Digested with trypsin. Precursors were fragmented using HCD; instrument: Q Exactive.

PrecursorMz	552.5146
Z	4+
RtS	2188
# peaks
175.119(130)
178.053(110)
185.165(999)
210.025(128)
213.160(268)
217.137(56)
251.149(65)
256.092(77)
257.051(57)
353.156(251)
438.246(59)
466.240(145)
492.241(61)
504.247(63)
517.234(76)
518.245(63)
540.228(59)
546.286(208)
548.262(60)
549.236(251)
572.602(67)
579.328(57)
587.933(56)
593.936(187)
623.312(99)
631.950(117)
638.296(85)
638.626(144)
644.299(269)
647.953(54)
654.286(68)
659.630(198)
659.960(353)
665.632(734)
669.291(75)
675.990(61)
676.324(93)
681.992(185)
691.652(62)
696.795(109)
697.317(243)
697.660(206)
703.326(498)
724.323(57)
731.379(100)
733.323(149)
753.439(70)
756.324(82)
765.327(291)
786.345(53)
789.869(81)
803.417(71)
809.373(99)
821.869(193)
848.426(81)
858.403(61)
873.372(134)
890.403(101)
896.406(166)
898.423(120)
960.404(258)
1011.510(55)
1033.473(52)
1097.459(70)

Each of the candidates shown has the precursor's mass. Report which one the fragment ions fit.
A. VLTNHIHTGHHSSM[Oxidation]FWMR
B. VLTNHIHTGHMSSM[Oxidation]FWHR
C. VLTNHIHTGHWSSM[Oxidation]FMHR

Chosen: A (VLTNHIHTGHHSSM[Oxidation]FWMR).

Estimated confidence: 90%
Lower-ranked matches: VLTNHIHTGHHSSMFWM[Oxidation]R (confidence 5%)
Peaks accounted for, assuming the first:
mz,ion
175.119,y1
492.241,y3
786.345,y5
873.372,y6
960.404,y7
1097.459,y8
549.236,y8 2+
696.795,y11 2+
765.327,y12 2+
821.869,y13 2+
890.403,y14 2+
593.936,y14 3+
631.950,y15 3+
665.632,y16 3+
703.326,y17 3+
213.160,b2
858.403,b15 2+
572.602,b15 3+
809.373,y6-CH4SO
896.406,y7-CH4SO
517.234,y8-CH4SO 2+
540.228,y8-H2O 2+
756.324,y12-H2O 2+
789.869,y13-CH4SO 2+
185.165,a2
548.262,parent-NH3 4+
251.149,internal-HI
353.156,internal-TNH
466.240,internal-LTNH